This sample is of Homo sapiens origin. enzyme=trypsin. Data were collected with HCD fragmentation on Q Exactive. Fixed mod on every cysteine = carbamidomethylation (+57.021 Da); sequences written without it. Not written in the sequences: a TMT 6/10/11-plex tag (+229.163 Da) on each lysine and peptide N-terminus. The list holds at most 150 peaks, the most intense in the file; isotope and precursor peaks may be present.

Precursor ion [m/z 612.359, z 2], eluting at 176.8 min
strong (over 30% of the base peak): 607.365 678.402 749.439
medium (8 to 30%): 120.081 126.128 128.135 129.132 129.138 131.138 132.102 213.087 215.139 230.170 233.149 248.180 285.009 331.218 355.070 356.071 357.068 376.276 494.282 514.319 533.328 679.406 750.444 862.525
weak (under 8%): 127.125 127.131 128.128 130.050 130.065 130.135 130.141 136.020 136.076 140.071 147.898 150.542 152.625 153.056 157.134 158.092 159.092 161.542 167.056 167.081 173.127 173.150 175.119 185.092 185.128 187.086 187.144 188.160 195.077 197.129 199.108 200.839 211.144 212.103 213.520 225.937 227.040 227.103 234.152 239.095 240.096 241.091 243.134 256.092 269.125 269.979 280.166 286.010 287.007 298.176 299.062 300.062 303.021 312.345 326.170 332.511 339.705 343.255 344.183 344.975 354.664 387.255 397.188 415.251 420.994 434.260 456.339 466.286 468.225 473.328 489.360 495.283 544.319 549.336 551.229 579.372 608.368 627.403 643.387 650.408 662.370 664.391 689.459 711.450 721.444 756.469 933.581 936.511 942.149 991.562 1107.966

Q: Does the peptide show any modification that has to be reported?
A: No, none.

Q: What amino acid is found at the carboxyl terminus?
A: Residue: leucine or isoleucine (L/I).

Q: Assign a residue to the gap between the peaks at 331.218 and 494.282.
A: The spacing comes out at 163.064. That corresponds to tyrosine (Y), residue mass 163.063.

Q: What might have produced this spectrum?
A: TYLAALETL
Estimated confidence: firm, 99%

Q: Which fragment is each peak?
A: [(132.102, "y1 +L"), (233.149, "y2 +T"), (331.218, "b1 +T"), (494.282, "b2 +Y"), (607.365, "b3 +L"), (678.402, "b4 +A"), (749.439, "b5 +A"), (862.525, "b6 +L"), (991.562, "b7 +E"), (215.139, "y2-H2O"), (344.183, "y3-H2O"), (466.286, "a2"), (579.372, "a3"), (650.408, "a4"), (721.444, "a5"), (157.134, "int. LA-CO"), (185.128, "int. LA"), (243.134, "int. LE"), (136.076, "imm. Y"), (230.170, "whole tag"), (126.128, "reporter"), (127.125, "reporter"), (127.131, "reporter"), (128.128, "reporter"), (128.135, "reporter"), (129.132, "reporter"), (129.138, "reporter"), (130.135, "reporter"), (130.141, "reporter"), (131.138, "reporter"), (234.152, "y2 M+1"), (495.283, "b2 M+1"), (608.368, "b3 M+1"), (679.406, "b4 M+1"), (750.444, "b5 M+1")]

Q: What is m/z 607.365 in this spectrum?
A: The ion at m/z 607.365 is b3, corresponding to the first 3 residues (TYL), charge 1+.

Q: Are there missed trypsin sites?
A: Zero missed sites.

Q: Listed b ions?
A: b1, b2, b3, b4, b5, b6 and b7.

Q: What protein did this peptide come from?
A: Aldehyde dehydrogenase, mitochondrial (ALDH2, P05091), residues 117 to 125.